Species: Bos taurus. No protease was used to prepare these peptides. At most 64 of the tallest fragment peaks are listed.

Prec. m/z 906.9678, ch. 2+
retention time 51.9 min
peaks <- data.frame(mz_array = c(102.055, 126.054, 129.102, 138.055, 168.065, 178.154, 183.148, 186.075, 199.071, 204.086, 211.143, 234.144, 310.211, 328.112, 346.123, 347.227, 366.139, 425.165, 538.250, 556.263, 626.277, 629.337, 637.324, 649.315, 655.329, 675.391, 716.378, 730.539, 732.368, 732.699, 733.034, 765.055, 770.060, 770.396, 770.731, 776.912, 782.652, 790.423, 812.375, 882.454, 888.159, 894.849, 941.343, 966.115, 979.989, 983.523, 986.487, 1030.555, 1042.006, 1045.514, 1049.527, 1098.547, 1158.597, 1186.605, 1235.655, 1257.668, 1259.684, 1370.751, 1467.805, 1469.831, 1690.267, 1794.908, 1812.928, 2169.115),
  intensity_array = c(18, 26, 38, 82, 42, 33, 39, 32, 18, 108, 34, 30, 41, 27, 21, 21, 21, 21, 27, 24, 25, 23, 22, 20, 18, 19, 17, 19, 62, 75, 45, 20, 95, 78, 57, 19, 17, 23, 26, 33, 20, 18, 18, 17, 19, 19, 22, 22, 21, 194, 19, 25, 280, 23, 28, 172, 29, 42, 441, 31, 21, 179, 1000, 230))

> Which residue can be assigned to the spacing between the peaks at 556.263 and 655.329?
The gap amounts to 99.066; the matching residue is valine (V) at residue mass 99.068.

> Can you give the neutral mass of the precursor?
1811.921 Da, obtained as 2 × (m/z − 1.00728).

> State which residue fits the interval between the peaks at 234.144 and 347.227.
gap=113.083; residue=leucine or isoleucine (L/I); residue mass=113.084

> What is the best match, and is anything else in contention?
ESEPIVIYDKEYLSK [99%]

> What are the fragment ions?
- 234.144: y2 +SK
- 347.227: y3 +L
- 882.454: y7
- 1045.514: y8 +Y
- 1158.597: y9 +I
- 1257.668: y10 +V
- 629.337: y10^2
- 1370.751: y11 +I
- 1467.805: y12 +P
- 346.123: b3 +ESE
- 556.263: b5 +PI
- 655.329: b6 +V
- 129.102: y1-18
- 199.071: b2-18
- 328.112: b3-18
- 425.165: b4-18
- 538.250: b5-18
- 102.055: a1
- 1812.928: precursor
- 310.211: int. PIV

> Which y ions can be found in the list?
y2, y3, y7, y8, y9, y10, y11 and y12.

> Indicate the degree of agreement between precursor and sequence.
The m/z should be 906.9669 in theory, so the error is +1.0 ppm.

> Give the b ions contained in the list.
b3, b5 and b6.

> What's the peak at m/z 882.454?
The ion at m/z 882.454 is y7, corresponding to the last 7 residues (DKEYLSK), charge 1+.